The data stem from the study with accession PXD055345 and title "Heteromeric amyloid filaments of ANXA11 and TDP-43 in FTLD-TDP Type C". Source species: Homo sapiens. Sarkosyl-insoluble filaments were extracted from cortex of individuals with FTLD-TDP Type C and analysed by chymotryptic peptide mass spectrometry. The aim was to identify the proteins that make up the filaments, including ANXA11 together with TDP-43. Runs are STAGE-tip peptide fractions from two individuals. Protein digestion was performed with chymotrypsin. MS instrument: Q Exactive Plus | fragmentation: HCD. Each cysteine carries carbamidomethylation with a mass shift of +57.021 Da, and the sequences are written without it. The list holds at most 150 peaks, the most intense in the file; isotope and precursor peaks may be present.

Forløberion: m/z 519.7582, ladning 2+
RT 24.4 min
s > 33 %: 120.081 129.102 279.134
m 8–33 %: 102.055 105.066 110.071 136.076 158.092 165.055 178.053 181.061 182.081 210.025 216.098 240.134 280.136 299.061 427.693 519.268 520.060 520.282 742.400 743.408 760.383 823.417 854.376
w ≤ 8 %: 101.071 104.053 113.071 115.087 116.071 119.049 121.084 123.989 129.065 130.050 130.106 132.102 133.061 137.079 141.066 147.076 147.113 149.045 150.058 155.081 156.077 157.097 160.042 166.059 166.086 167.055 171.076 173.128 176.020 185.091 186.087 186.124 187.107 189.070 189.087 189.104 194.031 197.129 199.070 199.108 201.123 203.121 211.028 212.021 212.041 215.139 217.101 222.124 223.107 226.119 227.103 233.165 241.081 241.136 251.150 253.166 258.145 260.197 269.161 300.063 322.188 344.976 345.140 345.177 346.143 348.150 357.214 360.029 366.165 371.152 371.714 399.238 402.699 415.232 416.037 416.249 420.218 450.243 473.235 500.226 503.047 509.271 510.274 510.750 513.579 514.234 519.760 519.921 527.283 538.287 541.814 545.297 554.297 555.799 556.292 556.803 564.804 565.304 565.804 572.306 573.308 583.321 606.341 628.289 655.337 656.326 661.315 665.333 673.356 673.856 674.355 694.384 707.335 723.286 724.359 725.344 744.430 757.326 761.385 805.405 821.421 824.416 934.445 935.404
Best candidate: SQEKVTSPY (confidence 99%)
Theoretical neutral mass: 1037.5029 Da
Mass error: -1.1 ppm
Share of listed intensity explained: 33%
Taxon: Homo sapiens
Stretches of unproven order: S1-Q2
Annotated peaks: 182.081 -> y1 | 279.134 -> y2 | 366.165 -> y3 | 694.384 -> y6 | 823.417 -> y7 | 216.098 -> b2 | 345.140 -> b3 | 473.235 -> b4 | 572.306 -> b5 | 673.356 -> b6 | 760.383 -> b7 | 348.150 -> y3-18 | 805.405 -> y7-18 | 934.445 -> y8-17 | 199.070 -> b2-17 | 554.297 -> b5-18 | 655.337 -> b6-18 | 656.326 -> b6-17 | 420.218 -> b8-18^2+ | 510.750 -> parent-18^2+ | 519.760 -> parent^2+ | 357.214 -> EKV internal | 416.249 -> KVTS internal | 101.071 -> imm Q | 102.055 -> imm E | 136.076 -> imm Y | 137.079 -> imm Y M+1 | 217.101 -> b2 M+1 | 280.136 -> y2 M+1 | 346.143 -> b3 M+1 | 573.308 -> b5 M+1 | 674.355 -> b6 M+1 | 761.385 -> b7 M+1 | 824.416 -> y7 M+1